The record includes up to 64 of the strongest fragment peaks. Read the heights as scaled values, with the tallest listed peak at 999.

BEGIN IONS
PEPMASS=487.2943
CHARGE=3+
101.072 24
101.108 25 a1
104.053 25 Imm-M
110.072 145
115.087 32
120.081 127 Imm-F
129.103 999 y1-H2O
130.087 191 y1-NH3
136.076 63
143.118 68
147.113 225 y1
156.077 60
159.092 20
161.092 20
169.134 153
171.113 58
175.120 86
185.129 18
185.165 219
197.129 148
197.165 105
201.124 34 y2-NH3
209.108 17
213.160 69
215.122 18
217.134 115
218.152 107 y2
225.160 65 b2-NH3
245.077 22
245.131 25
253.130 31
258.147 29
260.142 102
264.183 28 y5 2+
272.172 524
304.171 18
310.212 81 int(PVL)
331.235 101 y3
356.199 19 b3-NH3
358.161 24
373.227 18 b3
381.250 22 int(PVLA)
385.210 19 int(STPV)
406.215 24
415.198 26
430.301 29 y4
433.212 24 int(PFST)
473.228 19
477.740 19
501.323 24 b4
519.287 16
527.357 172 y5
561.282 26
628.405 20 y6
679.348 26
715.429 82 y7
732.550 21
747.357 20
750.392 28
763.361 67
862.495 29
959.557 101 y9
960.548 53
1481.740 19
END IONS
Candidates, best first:
* KIMKPFSTPVLAK, 0.99
Modifications: none
Molecular formula: C69H118N16O16S
Calculated monoisotopic mass: 1458.8632 Da
Matched intensity: 49%
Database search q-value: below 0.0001
Source protein: Mitogen-activated protein kinase hog-1 (hog-1, Q96TL5)
Residues: 50-62
Species: Neurospora crassa
Observed mass: 1458.861 Da
Residues whose order the peaks leave open: K1-M3, P5-F6

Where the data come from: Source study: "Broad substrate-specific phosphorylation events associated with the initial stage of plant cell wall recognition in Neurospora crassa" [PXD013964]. The analysed material came from Neurospora crassa. Recorded for this sample: strain: FGSC 2489; genotype: wild type; medium: Vogel's salts, pre-grown on 2% sucrose; treatment: D-xylose; dose: 2 mM; time: 2 minute. Protease for the digest: trypsin. Acquisition instrument: Q Exactive.